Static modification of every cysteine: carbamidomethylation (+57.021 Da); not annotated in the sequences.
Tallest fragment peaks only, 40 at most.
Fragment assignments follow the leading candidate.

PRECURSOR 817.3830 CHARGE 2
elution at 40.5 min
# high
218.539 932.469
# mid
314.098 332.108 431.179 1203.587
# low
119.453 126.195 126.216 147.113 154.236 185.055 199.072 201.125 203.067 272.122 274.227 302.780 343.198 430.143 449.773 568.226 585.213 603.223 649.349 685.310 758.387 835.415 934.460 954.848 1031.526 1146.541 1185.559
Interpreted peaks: y(1) +K 147.113; y(6) 649.349; y(8) +AD 835.415; y(9) +P 932.469; y(10) +V 1031.526; y(11) +D 1146.541; y(12) +G 1203.587; b(2) +DS 203.067; b(3) +E 332.108; b(4) +V 431.179; b(6) +GD 603.223; y(12)-18 1185.559; b(2)-18 185.055; b(3)-18 314.098; b(6)-18 585.213; int. TV 201.125; int. VGD 272.122
Possible identities:
1. DSEVGDVPADNSTVTK [99%]
Mods: none
Elemental formula: C66H108N18O30
Monoisotopic mass: 1632.7479 Da
Precursor mass error: +2.2 ppm
Explained intensity: 64%
Bonds covered: 9 of 15
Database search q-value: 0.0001
Protein match: Isoform B of Microtubule-associated protein Jupiter (Jupiter, Q9I7K0-3)
Location: 43-58
Precursor neutral mass: 1632.751 Da
Order not shown by the fragments: D1-S2, A9-D10, N11-T15

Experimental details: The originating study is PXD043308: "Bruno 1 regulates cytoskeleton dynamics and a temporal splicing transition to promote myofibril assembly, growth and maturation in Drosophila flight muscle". The biological source of the sample is Drosophila melanogaster. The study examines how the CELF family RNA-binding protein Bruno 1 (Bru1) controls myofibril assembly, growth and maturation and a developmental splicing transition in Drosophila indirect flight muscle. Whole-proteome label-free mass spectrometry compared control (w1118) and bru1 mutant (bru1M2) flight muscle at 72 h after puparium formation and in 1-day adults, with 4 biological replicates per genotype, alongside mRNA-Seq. Sample conditions: material: flight muscle. Digestion of the proteins employed trypsin. Spectra were acquired by HCD fragmentation; the instrument was Q Exactive HF.